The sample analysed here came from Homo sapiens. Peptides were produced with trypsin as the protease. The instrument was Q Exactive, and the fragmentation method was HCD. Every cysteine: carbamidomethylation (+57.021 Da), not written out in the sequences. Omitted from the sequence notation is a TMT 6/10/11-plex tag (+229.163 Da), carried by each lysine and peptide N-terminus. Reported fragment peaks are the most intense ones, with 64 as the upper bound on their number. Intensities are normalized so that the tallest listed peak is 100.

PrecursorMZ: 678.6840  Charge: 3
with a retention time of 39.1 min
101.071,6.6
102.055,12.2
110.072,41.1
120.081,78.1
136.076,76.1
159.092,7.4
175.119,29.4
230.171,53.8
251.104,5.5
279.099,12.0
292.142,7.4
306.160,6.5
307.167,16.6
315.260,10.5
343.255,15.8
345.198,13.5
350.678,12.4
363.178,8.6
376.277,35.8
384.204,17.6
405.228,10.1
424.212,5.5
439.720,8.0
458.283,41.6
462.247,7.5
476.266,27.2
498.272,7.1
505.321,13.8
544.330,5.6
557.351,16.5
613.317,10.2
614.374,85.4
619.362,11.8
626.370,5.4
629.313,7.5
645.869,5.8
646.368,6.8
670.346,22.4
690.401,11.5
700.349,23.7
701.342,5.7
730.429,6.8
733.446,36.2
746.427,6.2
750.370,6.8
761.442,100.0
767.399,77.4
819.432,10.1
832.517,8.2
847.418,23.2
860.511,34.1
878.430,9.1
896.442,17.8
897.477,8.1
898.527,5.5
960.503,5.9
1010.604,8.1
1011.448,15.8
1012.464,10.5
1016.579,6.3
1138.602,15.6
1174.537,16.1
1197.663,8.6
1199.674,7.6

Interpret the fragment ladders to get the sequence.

Neutral precursor mass: 2033.030 Da, from m/z 678.6840 at charge 3+.

y series read C-terminus first; origin at water plus a proton (19.018):
y1 175.119: +156.101 = R
y2 306.160: +131.041 = M
y3 405.228: +99.068 = V
y4 476.266: +71.038 = A
y6 670.346: +194.080 = perhaps G + H (order unknown)
y7 767.399: +97.053 = P
y8 896.442: +129.043 = E
y10 1174.537: +278.095 = perhaps D + Y, or F + M, or M + M(+15.99) (order unknown)
Gap between the last y ion and the whole peptide (MH+): 859.50 = an unassigned stretch

b series, N-terminal residue first, counted from a proton (1.007):
b1 343.255: +342.248 = L/I with the terminal +229.16
b2 458.283: +115.028 = D
b3 557.351: +99.068 = V
b4 614.374: +57.023 = G
b5 761.442: +147.068 = F
b6 860.511: +99.069 = V
b8 1138.602: +278.091 = perhaps D + Y, or F + M, or M + M(+15.99) (order unknown)

From these steps alone: LDVGFV[278.091]EP[194.080]AVMR. L is written for L/I.

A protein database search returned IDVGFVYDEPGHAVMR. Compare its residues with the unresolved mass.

278.091 Da is YD, whose residues add up to 278.090.
194.080 Da is GH, whose residues add up to 194.080.
The whole peptide comes to 2033.024 Da, against 2033.030 measured.

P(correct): 99%
Peaks accounted for: y1+ (175.119) | y2+ (306.160) | y3+ (405.228) | y4+ (476.266) | y5++ (307.167) | y6+ (670.346) | y7+ (767.399) | y7++ (384.204) | y8+ (896.442) | y10+ (1174.537) | b1+ (343.255) | b2+ (458.283) | b3+ (557.351) | b4+ (614.374) | b5+ (761.442) | b6+ (860.511) | b8+ (1138.602) | y7-NH3+ (750.370) | y8-H2O+ (878.430) | y8-H2O++ (439.720) | a1+ (315.260) | a5+ (733.446) | a6+ (832.517) | internal-YD-CO (251.104) | internal-YD (279.099) | internal-PGH (292.142) | internal-PGHA (363.178) | internal-PGHAV (462.247) | imm(E) (102.055) | imm(H) (110.072) | imm(F) (120.081) | imm(Y) (136.076) | cleaved tag (230.171)